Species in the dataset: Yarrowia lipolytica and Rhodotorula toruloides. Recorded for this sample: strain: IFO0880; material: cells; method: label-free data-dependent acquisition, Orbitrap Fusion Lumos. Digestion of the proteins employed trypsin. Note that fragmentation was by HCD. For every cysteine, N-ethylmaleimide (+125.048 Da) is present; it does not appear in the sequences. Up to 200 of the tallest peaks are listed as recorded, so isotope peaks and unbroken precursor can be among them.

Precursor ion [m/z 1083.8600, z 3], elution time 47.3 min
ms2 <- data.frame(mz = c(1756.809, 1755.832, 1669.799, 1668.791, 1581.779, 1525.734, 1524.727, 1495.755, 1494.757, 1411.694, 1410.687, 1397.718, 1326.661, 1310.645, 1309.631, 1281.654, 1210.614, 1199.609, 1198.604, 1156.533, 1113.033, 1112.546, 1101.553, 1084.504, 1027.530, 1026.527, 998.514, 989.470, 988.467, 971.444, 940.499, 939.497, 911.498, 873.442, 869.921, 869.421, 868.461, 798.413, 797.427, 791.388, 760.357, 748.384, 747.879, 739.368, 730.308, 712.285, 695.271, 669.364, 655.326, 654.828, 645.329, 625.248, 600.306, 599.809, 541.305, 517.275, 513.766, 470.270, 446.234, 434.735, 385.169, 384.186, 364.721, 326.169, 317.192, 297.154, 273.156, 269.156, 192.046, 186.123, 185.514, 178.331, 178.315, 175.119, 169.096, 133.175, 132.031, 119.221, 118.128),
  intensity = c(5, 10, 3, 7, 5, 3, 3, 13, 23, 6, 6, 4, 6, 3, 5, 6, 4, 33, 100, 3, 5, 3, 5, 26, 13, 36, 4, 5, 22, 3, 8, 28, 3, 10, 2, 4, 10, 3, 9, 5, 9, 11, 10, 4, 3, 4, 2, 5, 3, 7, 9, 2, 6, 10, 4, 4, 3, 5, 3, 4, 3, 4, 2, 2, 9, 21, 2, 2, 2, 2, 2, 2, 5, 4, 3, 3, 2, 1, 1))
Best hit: RIAEAQQAASPSAENGSSPAQPIDLDQAEAAR
Reliability: very high, 99%
Modifications: none; Molecular formula: C133H217N43O52; Theoretical neutral mass: 3248.5658 Da; Intensity explained: 86%; Residues whose order the peaks leave open: R1-E4, P11-S12
Identified fragments: 175.119 is y1, 317.192 is y3, 446.234 is y4, 517.275 is y5, 645.329 is y6, 760.357 is y7, 873.442 is y8, 988.467 is y9, 1101.553 is y10, 1198.604 is y11, 599.809 is y11 2+, 1326.661 is y12, 1397.718 is y13, 1494.757 is y14, 747.879 is y14 2+, 470.270 is b4, 541.305 is b5, 669.364 is b6, 797.427 is b7, 868.461 is b8, 434.735 is b8 2+, 939.497 is b9, 1026.527 is b10, 513.766 is b10 2+, 1210.614 is b12, 1281.654 is b13, 1410.687 is b14, 1524.727 is b15, 1581.779 is b16, 791.388 is b16 2+, 1668.791 is b17, 1755.832 is b18, 971.444 is y9-NH3, 1309.631 is y12-NH3, 654.828 is y12-H2O 2+, 739.368 is y14-NH3 2+, 869.421 is b18-H2O 2+, 911.498 is a9, 169.096 is int PA, 297.154 is int PAQ, 326.169 is int PID, 384.186 is int SPAQ, 385.169 is int PSAE, 600.306 is y11 2+ 13C, 655.326 is y12-H2O 2+ 13C, 748.384 is y14 2+ 13C, 869.921 is b18-H2O 2+ 13C, 940.499 is b9 13C, 989.470 is y9 13C, 1027.530 is b10 13C, 1199.609 is y11 13C, 1310.645 is y12-NH3 13C, 1411.694 is b14 13C, 1495.755 is y14 13C, 1525.734 is b15 13C, 1669.799 is b17 13C